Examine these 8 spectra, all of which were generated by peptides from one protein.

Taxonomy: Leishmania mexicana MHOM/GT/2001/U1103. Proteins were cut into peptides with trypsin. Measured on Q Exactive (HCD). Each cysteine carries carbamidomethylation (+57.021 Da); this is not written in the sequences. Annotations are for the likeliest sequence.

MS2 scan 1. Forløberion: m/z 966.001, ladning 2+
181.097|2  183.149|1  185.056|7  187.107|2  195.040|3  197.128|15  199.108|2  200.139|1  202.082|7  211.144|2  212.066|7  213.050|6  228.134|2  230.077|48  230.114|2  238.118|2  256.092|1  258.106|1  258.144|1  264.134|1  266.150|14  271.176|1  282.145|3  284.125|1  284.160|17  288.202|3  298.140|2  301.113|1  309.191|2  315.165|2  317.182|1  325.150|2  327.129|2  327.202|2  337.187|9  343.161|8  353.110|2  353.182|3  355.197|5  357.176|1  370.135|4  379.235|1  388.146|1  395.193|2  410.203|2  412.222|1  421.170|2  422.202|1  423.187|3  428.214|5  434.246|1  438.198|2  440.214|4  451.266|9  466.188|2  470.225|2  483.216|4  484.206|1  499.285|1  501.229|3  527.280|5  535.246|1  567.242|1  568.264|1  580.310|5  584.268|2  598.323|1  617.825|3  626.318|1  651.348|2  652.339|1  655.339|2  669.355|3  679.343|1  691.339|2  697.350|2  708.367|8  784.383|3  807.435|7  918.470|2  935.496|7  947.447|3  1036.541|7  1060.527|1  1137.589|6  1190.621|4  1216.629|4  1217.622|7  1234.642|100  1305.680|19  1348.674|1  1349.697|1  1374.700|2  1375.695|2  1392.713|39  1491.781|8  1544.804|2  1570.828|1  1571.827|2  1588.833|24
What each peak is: 1234.642 (y10) | 230.077 (b2) | 1392.713 (y12) | 1588.833 (y14) | 1305.680 (y11) | 284.160 (internal PVS) | 197.128 (internal PV) | 266.150 (internal PVS-H2O) | 451.266 (y3) | 708.367 (y5) | 343.161 (b3) | 1491.781 (y13) | 212.066 (b2-H2O) | 1036.541 (y8) | 202.082 (a2) | 807.435 (y6) | 935.496 (y7) | 1217.622 (y10-NH3) | 213.050 (b2-NH3) | 1137.589 (y9) | 355.197 (internal PVSA) | 428.214 (internal PTTQ) | 527.280 (internal PTTQV) | 580.310 (y4) | 440.214 (b4) | 1216.629 (y10-H2O) | 423.187 (b4-NH3) | 617.825 (y10++) | 288.202 (y2) | 669.355 (a7) | 315.165 (a3) | 228.134 (internal NL) | 199.108 (internal PT) | 1375.695 (y12-NH3) | 655.339 (internal PTTQVQ) | 697.350 (b7) | 325.150 (b3-H2O) | 211.144 (internal LP) | 691.339 (y5-NH3) | 918.470 (y7-NH3) | 1571.827 (y14-H2O M+1) | 230.114 (internal TQ) | 1374.700 (y12-H2O) | 187.107 (internal VS) | 421.170 (internal QEY) | 181.097 (internal PT-H2O) | 200.139 (internal NL-CO) | 598.323 (a6) | 183.149 (internal LP-CO) | 679.343 (b7-H2O) | 1570.828 (y14-H2O) | 412.222 (a4) | 357.176 (internal VQE) | 258.106 (internal QE) | 271.176 (y2-NH3) | 258.144 (internal VSA) | 422.202 (b4-H2O) | 626.318 (b6)
Proposed peptides:
1. DNLPVSAPTTQVQEYIR: 99%

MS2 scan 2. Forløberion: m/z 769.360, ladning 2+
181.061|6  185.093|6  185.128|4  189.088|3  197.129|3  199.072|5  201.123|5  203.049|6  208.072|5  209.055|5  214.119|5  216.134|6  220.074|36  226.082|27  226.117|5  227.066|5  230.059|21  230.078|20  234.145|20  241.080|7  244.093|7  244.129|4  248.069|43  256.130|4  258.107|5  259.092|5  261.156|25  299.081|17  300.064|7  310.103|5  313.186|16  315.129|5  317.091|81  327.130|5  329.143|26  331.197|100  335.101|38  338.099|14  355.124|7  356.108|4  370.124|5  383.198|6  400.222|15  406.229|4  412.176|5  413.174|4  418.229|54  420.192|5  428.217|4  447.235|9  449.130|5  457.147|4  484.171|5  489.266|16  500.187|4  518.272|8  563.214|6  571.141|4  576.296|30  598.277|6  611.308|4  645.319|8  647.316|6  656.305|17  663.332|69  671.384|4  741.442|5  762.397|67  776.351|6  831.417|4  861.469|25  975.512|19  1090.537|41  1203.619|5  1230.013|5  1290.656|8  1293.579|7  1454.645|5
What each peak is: 331.197 (y3) | 317.091 (b3-H2O) | 663.332 (y7) | 762.397 (y8) | 418.229 (y4) | 248.069 (b2) | 1090.537 (y11) | 335.101 (b3) | 220.074 (a2) | 576.296 (y6) | 329.143 (internal DNV) | 861.469 (y9) | 230.059 (b2-H2O) | 234.145 (y2) | 230.078 (internal DN) | 975.512 (y10) | 489.266 (y5) | 313.186 (y3-H2O) | 400.222 (y4-H2O) | 1290.656 (y13) | 645.319 (y7-H2O) | 563.214 (b5) | 185.093 (internal SP) | 216.134 (y2-H2O) | 1203.619 (y12) | 201.123 (internal SI) | 214.119 (internal NV) | 256.130 (internal ASP)
Proposed peptides:
1. CSSIDNVVSSASPSK: 99%

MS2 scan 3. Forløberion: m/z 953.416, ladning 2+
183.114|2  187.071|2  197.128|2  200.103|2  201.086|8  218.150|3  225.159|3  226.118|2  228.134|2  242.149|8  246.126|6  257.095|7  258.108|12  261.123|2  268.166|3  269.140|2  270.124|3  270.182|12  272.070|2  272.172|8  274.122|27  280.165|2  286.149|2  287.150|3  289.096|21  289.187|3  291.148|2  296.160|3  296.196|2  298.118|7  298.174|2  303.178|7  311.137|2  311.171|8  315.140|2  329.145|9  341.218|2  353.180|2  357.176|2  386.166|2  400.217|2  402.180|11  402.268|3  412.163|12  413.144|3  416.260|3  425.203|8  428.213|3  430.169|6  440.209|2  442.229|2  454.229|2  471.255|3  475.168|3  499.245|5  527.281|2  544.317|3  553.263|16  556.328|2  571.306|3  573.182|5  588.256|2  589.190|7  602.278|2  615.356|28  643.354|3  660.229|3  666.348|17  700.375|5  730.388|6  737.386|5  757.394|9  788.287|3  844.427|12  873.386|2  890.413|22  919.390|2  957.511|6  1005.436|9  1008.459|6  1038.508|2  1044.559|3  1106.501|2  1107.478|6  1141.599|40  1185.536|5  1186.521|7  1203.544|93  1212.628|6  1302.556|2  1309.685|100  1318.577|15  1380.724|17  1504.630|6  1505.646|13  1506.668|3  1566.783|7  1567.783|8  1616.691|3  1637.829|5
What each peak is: 1203.544 (y10) | 615.356 (y5) | 274.122 (b2) | 890.413 (y7) | 1318.577 (y11) | 402.180 (b3) | 1005.436 (y8) | 303.178 (y2) | 1186.521 (y10-NH3) | 589.190 (internal PTDCD) | 1504.630 (y12) | 430.169 (internal QWD) | 246.126 (a2) | 730.388 (y6) | 1185.536 (y10-H2O) | 416.260 (y3) | 544.317 (y4) | 428.213 (internal DAQL) | 660.229 (internal PTDCDA) | 873.386 (y7-NH3) | 1106.501 (y9) | 588.256 (b4) | 602.278 (y10++) | 286.149 (y2-NH3)
Proposed peptides:
1. LCQWDPTDCDAQLQR: 99%

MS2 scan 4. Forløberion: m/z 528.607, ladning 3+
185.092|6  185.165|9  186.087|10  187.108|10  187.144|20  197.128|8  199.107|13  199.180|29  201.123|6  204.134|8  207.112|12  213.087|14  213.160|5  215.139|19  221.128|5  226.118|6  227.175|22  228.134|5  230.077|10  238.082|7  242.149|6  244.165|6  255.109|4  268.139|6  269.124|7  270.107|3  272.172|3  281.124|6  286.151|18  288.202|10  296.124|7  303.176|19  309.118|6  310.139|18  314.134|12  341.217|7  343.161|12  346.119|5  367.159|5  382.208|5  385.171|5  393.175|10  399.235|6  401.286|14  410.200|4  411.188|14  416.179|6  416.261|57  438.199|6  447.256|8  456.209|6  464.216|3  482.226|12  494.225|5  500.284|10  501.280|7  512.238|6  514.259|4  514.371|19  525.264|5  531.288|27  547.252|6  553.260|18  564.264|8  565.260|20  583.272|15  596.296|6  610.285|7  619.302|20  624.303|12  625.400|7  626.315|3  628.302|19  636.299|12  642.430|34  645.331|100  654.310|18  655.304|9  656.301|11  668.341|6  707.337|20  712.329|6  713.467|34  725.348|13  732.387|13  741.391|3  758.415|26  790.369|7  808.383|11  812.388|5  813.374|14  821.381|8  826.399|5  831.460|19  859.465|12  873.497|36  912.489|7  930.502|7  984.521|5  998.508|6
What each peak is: 645.331 (y5) | 416.261 (y3) | 531.288 (y4) | 758.415 (y6) | 565.260 (b6-H2O) | 707.337 (b8-H2O) | 628.302 (y5-NH3) | 303.176 (y2) | 654.310 (b7) | 553.260 (internal PPDTAA) | 310.139 (internal PPD) | 286.151 (y2-NH3) | 583.272 (b6) | 411.188 (b4) | 199.107 (b2) | 725.348 (b8) | 343.161 (internal IND) | 859.465 (y7) | 636.299 (b7-H2O) | 482.226 (internal PPDTA) | 314.134 (internal PDT) | 808.383 (b9-H2O) | 393.175 (b4-H2O) | 930.502 (y8) | 296.124 (internal PDT-H2O) | 912.489 (y8-H2O) | 399.235 (y3-NH3) | 512.238 (b5) | 456.209 (internal PDTAA) | 984.521 (y9-NH3) | 494.225 (b5-H2O) | 385.171 (internal PDTA) | 826.399 (b9) | 514.259 (y4-NH3) | 626.315 (a7) | 741.391 (y6-NH3)
Proposed peptides:
1. TPPDTAAATINDLQR: 99%

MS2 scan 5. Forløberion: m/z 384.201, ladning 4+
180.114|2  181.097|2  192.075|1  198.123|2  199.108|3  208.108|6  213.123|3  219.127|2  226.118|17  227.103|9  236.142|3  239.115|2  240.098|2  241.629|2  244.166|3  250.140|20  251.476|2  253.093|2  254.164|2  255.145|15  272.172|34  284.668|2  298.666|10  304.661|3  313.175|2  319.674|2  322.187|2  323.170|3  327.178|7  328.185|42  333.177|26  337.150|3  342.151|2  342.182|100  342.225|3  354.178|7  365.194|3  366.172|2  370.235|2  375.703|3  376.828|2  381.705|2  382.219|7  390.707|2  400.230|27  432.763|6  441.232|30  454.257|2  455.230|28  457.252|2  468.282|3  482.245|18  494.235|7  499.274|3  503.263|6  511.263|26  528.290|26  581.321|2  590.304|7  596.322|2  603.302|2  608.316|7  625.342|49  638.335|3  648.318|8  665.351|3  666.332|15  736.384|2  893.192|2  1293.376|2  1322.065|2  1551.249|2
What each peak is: 342.182 (b6++) | 625.342 (y5) | 272.172 (y2) | 455.230 (b8++) | 400.230 (y3) | 511.263 (y4-NH3) | 333.177 (b6-H2O++) | 528.290 (y4) | 250.140 (b4++) | 482.245 (b4-NH3) | 226.118 (internal PQ) | 255.145 (y2-NH3) | 666.332 (b6-NH3) | 298.666 (b5++) | 227.103 (internal EP) | 608.316 (y5-NH3) | 382.219 (y3-H2O) | 354.178 (internal PQQ) | 199.108 (internal EP-CO) | 499.274 (b4) | 304.661 (y5-NH3++) | 665.351 (b6-H2O) | 313.175 (y5++) | 254.164 (y2-H2O) | 596.322 (b5) | 390.707 (b7++) | 370.235 (b3) | 198.123 (internal PQ-CO) | 381.705 (b7-H2O++) | 241.629 (b4-NH3++)
Proposed peptides:
1. RRGEPSPEPQQPR: 99%

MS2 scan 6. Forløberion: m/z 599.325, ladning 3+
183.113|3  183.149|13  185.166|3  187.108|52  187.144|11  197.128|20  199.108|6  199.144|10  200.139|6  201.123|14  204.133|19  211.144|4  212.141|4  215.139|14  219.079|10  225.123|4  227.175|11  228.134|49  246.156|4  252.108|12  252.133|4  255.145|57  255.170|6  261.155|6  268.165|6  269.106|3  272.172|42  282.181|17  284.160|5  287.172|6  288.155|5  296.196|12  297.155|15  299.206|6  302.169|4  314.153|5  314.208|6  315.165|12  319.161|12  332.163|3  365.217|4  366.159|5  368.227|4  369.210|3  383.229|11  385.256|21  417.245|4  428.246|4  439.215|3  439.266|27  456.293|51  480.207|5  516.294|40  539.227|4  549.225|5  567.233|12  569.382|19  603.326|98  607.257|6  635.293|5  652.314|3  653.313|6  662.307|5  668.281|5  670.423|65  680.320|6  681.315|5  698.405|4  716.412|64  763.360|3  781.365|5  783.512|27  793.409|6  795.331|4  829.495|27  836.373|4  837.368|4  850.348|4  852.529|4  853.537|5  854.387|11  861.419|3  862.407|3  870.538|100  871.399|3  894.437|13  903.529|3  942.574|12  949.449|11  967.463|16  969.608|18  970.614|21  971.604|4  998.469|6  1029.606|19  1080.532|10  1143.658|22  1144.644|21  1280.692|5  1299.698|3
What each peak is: 603.326 (y5) | 716.412 (y6) | 255.145 (y2-NH3) | 187.108 (b2) | 272.172 (y2) | 516.294 (y4) | 829.495 (y7) | 1143.658 (y10) | 385.256 (y3) | 1029.606 (y9) | 967.463 (b9) | 297.155 (internal NSL-H2O) | 942.574 (y8) | 567.233 (internal PMHNS) | 315.165 (internal NSL) | 296.196 (internal SLL-H2O) | 854.387 (b8) | 949.449 (b9-H2O) | 1080.532 (b10) | 653.313 (b6) | 680.320 (internal PMHNSL) | 314.208 (internal SLL) | 1280.692 (b12) | 366.159 (internal PMH) | 314.153 (internal LSM-H2O) | 288.155 (b3) | 635.293 (b6-H2O) | 698.405 (y6-H2O) | 837.368 (b8-NH3) | 302.169 (y5++) | 368.227 (y3-NH3) | 836.373 (b8-H2O) | 332.163 (internal LSM)
Proposed peptides:
1. SVTPMHNSLLLSMIPR: 99%
Another precursor seems to contribute: GGIVSLTLPLAR, 2+, precursor 598.87. Ions: 228.134 (b3) | 246.156 (y2) | 456.293 (y4) | 670.423 (y6) | 783.512 (y7) | 870.538 (y8) | 969.608 (y9)

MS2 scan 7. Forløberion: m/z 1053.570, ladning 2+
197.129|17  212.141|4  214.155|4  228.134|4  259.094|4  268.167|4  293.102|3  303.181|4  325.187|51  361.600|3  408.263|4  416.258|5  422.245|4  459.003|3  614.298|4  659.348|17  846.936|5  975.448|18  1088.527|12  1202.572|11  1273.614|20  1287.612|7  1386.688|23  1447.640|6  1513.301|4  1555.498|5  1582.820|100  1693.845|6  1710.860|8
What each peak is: 1582.820 (y14) | 325.187 (internal PVQ) | 1386.688 (y12) | 1273.614 (y11) | 975.448 (y8) | 197.129 (internal PV) | 659.348 (y5) | 1088.527 (y9) | 1202.572 (y10) | 1710.860 (y15) | 1693.845 (y15-NH3) | 846.936 (y15-H2O++) | 416.258 (y3) | 268.167 (internal APV) | 303.181 (y2) | 228.134 (internal VQ)
Proposed peptides:
1. KAPVQPVLANINSDNELQR: 99%

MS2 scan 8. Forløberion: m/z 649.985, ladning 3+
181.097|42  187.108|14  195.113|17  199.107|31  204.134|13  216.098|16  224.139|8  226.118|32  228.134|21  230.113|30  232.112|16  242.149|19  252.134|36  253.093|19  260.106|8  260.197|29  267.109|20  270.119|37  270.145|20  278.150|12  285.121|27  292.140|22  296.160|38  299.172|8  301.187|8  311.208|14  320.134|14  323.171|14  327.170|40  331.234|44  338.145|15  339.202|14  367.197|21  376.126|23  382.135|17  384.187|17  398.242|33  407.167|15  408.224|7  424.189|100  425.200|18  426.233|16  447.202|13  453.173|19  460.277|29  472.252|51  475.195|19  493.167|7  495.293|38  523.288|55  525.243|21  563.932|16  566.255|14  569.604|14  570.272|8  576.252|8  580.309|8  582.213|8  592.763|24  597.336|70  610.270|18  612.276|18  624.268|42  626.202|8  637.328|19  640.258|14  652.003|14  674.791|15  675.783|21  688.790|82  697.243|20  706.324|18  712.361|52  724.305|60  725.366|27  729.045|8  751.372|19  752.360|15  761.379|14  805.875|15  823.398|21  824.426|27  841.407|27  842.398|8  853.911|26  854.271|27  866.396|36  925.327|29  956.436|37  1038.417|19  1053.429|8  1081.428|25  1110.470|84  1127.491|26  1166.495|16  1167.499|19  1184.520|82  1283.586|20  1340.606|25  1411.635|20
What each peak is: 1110.470 (y10-NH3) | 1184.520 (y11) | 597.336 (y5) | 523.288 (internal PPTAGV) | 712.361 (y6) | 331.234 (y3) | 296.160 (internal PPT) | 956.436 (y8) | 252.134 (internal PTA-H2O) | 230.113 (internal TAG) | 460.277 (y4) | 260.197 (y2) | 841.407 (y7) | 853.911 (y17++) | 1127.491 (y10) | 1340.606 (y13) | 592.763 (y11++) | 228.134 (internal AGV) | 367.197 (internal PPTA) | 823.398 (y7-H2O) | 1411.635 (y14) | 1283.586 (y12) | 270.145 (internal PTA) | 1167.499 (y11-NH3) | 453.173 (internal DHEA) | 242.149 (b3) | 706.324 (y14++) | 382.135 (internal EDH) | 1166.495 (y11-H2O) | 426.233 (internal PTAGV) | 338.145 (internal HEA) | 569.604 (y17+++) | 311.208 (a4) | 339.202 (b4) | 320.134 (internal HEA-H2O) | 278.150 (internal PPT-H2O) | 224.139 (b3-H2O) | 299.172 (y5++) | 580.309 (y5-NH3)
Proposed peptides:
1. AGLPPTAGVGGNDEDHEALK: 99%

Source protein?
Flagellar attachment zone protein 1 conserved domain-containing protein (LMXM_21_1240, E9AVA8).

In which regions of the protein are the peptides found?
SVTPMHNSLLLSMIPR (31-46), LCQWDPTDCDAQLQR (193-207), DNLPVSAPTTQVQEYIR (461-477), TPPDTAAATINDLQR (770-784), RRGEPSPEPQQPR (793-805), AGLPPTAGVGGNDEDHEALK (941-960), KAPVQPVLANINSDNELQR (1013-1031), CSSIDNVVSSASPSK (1241-1255).

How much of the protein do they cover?
Out of 1262 residues, 130; that is 10%.